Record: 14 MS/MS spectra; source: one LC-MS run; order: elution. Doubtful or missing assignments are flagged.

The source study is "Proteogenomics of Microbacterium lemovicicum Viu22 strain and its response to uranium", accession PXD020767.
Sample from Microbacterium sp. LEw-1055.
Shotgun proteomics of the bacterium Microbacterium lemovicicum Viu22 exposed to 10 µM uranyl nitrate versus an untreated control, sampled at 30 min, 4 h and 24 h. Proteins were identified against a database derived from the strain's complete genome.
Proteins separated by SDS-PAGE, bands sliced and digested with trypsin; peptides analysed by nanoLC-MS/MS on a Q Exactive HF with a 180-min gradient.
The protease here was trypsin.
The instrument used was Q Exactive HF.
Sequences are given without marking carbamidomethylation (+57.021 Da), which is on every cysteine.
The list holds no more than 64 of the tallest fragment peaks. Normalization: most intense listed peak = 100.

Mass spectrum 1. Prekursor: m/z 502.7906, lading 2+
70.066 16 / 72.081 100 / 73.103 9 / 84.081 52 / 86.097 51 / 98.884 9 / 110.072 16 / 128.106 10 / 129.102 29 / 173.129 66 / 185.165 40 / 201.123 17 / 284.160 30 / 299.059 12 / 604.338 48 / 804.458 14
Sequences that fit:
#1 VTTVGTTAVR (60%)
Interpreted peaks:
70.066 16 ? / 72.081 100 Imm-V / 73.103 9 ? / 84.081 52 ? / 86.097 51 ? / 98.884 9 ? / 110.072 16 ? / 128.106 10 ? / 129.102 29 ? / 173.129 66 a2 / 185.165 40 ? / 201.123 17 b2 / 284.160 30 b3-H2O / 299.059 12 ? / 604.338 48 y6 / 804.458 14 y8

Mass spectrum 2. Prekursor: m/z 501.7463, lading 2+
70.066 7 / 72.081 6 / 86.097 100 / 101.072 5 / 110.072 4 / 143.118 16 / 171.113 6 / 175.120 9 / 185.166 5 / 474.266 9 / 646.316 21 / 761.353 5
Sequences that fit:
#1 AGLDGDAVER (90%)
Interpreted peaks:
70.066 7 ? / 72.081 6 Imm-V / 86.097 100 Imm-L/I / 101.072 5 a2 / 110.072 4 ? / 143.118 16 GL-CO internal / 171.113 6 GL internal / 175.120 9 y1 / 185.166 5 ? / 474.266 9 y4 / 646.316 21 y6 / 761.353 5 y7

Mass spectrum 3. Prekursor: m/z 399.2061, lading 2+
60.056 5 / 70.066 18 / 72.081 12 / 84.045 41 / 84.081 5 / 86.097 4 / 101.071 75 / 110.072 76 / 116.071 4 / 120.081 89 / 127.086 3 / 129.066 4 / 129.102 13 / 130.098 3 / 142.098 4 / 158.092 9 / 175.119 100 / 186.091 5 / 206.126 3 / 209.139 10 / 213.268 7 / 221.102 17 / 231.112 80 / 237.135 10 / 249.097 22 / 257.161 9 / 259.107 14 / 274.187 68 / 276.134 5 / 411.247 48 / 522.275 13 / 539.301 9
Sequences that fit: none found

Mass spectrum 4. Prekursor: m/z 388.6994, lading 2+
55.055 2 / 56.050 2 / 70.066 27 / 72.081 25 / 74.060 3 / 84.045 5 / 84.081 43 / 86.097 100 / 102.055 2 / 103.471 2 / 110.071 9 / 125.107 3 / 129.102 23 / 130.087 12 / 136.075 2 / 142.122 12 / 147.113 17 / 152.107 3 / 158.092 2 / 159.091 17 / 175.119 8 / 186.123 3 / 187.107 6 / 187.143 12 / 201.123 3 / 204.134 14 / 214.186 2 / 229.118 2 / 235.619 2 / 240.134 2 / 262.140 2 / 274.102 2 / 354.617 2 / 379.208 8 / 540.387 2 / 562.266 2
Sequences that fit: unidentified

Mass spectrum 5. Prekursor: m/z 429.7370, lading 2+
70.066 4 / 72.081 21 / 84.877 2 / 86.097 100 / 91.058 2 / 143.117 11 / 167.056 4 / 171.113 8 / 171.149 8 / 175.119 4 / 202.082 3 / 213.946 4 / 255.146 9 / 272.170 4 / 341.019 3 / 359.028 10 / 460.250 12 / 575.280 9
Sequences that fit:
#1 LGLDSTPR (90%)
Interpreted peaks:
70.066 4 Imm-P / 72.081 21 ? / 84.877 2 ? / 86.097 100 Imm-L/I / 91.058 2 ? / 143.117 11 a2 / 167.056 4 ? / 171.113 8 b2 / 171.149 8 ? / 175.119 4 y1 / 202.082 3 ? / 213.946 4 ? / 255.146 9 y2-NH3 / 272.170 4 y2 / 341.019 3 ? / 359.028 10 ? / 460.250 12 y4 / 575.280 9 y5

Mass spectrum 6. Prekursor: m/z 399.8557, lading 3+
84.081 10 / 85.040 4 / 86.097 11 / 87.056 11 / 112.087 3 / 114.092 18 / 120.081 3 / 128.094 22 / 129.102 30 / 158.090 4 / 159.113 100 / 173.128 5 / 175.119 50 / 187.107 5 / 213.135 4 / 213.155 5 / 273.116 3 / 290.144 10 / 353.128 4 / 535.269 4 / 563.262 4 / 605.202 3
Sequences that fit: no reliable match

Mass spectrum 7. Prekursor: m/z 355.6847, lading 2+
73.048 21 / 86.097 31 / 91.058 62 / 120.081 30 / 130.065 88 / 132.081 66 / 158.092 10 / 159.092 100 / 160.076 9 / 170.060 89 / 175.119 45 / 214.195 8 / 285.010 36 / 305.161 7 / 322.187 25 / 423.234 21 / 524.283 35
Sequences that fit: none found

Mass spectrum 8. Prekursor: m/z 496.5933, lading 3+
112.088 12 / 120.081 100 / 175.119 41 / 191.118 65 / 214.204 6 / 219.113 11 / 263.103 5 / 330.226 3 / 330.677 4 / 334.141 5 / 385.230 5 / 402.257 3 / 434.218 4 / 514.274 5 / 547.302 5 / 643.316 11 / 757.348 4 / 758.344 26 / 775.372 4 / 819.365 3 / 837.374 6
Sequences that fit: not identified

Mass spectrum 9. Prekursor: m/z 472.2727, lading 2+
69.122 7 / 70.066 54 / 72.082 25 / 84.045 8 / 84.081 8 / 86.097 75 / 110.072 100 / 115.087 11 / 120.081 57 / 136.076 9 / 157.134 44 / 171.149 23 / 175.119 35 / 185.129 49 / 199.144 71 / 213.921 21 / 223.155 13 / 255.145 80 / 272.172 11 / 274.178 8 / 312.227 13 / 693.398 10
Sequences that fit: unknown

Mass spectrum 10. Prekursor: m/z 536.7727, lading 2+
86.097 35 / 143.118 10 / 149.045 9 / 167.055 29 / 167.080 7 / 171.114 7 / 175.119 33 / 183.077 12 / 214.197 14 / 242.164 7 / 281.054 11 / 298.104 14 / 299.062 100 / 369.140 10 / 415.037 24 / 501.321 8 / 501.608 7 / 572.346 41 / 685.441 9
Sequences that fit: unknown

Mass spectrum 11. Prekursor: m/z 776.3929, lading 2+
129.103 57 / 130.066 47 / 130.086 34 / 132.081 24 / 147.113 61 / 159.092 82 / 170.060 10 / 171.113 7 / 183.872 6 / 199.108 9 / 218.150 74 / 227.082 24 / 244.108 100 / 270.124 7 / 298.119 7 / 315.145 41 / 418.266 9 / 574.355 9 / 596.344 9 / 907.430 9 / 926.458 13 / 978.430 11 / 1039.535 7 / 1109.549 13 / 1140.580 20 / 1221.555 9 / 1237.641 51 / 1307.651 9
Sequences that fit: no confident match

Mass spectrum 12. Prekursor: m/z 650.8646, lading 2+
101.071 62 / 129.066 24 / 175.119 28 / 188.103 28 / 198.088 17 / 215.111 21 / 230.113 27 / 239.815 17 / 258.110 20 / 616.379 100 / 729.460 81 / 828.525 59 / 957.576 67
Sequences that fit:
#1 NTQEVIGLALSR (90%)
Interpreted peaks:
101.071 62 Imm-Q / 129.066 24 ? / 175.119 28 y1 / 188.103 28 a2 / 198.088 17 b2-H2O / 215.111 21 ? / 230.113 27 TQ internal / 239.815 17 ? / 258.110 20 QE internal / 616.379 100 y6 / 729.460 81 y7 / 828.525 59 y8 / 957.576 67 y9

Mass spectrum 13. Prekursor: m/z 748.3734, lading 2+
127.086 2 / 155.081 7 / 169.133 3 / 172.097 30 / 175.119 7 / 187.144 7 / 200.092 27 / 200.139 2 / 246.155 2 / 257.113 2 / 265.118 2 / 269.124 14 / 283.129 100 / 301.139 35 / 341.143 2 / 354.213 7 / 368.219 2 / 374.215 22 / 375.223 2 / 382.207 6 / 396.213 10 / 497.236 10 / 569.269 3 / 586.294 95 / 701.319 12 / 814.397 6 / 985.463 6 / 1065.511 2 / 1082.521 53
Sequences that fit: no peptide assigned

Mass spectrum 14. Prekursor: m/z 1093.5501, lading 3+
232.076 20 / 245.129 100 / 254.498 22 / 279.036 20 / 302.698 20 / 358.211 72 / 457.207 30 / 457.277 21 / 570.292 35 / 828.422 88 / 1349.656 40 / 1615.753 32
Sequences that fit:
#1 ALPDPFLVAATQNPVEHEGTYSLPEAQLDR (60%)
Interpreted peaks:
232.076 20 ? / 245.129 100 ? / 254.498 22 ? / 279.036 20 ? / 302.698 20 ? / 358.211 72 PFL internal / 457.207 30 PDPF internal / 457.277 21 ? / 570.292 35 PDPFL internal / 828.422 88 y7 / 1349.656 40 y12 / 1615.753 32 y14